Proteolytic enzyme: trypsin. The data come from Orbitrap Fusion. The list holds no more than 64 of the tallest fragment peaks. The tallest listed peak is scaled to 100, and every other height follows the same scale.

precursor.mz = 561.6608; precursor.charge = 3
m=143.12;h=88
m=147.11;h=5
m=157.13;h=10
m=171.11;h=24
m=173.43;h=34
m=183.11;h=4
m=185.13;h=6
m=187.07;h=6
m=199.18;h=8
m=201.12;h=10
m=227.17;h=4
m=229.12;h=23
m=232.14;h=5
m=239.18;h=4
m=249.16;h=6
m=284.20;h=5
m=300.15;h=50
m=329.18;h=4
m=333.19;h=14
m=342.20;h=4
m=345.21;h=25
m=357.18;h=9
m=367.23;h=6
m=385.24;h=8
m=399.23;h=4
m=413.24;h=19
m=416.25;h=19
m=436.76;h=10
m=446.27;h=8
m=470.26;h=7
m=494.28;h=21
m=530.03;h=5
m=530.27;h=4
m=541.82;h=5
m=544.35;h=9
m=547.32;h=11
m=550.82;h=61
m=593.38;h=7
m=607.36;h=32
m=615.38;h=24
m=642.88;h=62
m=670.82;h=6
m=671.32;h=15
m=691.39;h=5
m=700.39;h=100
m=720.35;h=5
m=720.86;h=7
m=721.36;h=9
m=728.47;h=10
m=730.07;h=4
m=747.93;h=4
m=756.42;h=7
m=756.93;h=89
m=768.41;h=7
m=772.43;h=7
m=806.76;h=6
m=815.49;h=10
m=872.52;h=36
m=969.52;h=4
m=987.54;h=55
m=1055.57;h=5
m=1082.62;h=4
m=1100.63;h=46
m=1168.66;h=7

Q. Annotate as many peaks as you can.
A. 147.11: y1, 345.21: y3, 416.25: y4, 544.35: y5, 615.38: y6, 728.47: y7, 815.49: y8, 872.52: y9, 436.76: y9 2+, 987.54: y10, 494.28: y10 2+, 1100.63: y11, 550.82: y11 2+, 607.36: y12 2+, 642.88: y13 2+, 700.39: y14 2+, 756.93: y15 2+, 171.11: b2, 284.20: b3, 399.23: b4, 470.26: b5, 1082.62: y11-H2O, 541.82: y11-H2O 2+, 691.39: y14-H2O 2+, 747.93: y15-H2O 2+, 143.12: a2, 157.13: internal-AI-CO, 183.11: internal-SI-H2O, 185.13: internal-AI, 187.07: internal-DA, 199.18: internal-II-CO, 201.12: internal-SI, 227.17: internal-II, 229.12: internal-ID, 300.15: internal-IDA, 329.18: internal-GSIA, 342.20: internal-IID, 413.24: internal-IIDA

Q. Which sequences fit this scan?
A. GIIDAILDGSIAKAPTK - almost certain

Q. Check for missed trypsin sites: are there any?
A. The number of missed sites is 1: after K13.

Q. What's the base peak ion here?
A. The signal at m/z 700.39 is annotated y14 2+: the last 14 residues (DAILDGSIAKAPTK), charge 2+.

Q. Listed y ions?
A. y1, y3, y4, y5, y6, y7, y8, y9, y10, y11, y12, y13, y14 and y15.